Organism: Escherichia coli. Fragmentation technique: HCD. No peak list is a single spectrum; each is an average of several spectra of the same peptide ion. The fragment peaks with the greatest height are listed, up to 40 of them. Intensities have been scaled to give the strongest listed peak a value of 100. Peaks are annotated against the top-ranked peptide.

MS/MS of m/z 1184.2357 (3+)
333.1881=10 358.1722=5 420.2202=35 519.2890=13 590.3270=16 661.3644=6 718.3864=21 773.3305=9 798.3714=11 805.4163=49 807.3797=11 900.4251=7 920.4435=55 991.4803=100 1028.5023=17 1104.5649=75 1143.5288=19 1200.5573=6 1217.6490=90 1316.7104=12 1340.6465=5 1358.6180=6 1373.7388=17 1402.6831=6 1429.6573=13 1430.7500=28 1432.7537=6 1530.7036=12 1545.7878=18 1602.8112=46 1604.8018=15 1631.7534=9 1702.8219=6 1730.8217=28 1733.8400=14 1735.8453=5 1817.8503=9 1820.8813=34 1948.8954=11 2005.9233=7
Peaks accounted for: 333.1881 = y3, 420.2202 = y4, 519.2890 = y5, 590.3270 = y6, 661.3644 = y7, 718.3864 = y8, 773.3305 = b8, 805.4163 = y9, 807.3797 = b17-H2O^2, 900.4251 = b19-H2O^2, 920.4435 = y10, 991.4803 = y11, 1028.5023 = b10, 1104.5649 = y12, 1143.5288 = b11, 1200.5573 = b12, 1217.6490 = y13, 1316.7104 = y14, 1358.6180 = b14, 1373.7388 = y15, 1429.6573 = b15, 1430.7500 = y16, 1530.7036 = b16, 1545.7878 = y17, 1602.8112 = y18, 1631.7534 = b17, 1702.8219 = a18, 1730.8217 = b18, 1733.8400 = y19, 1817.8503 = b19, 1820.8813 = y20, 1948.8954 = b20, 2005.9233 = b21
Suggested sequence: VDDGGTLDVRN[+0.9840]GGTATTVSMGN[+0.9840]GGVLLADSGAAVSGTR - 95%
Theoretical neutral mass: 3549.6853 Da | Matched intensity: 94% | From protein: Antigen 43 (flu, P39180) | Taxon: Escherichia coli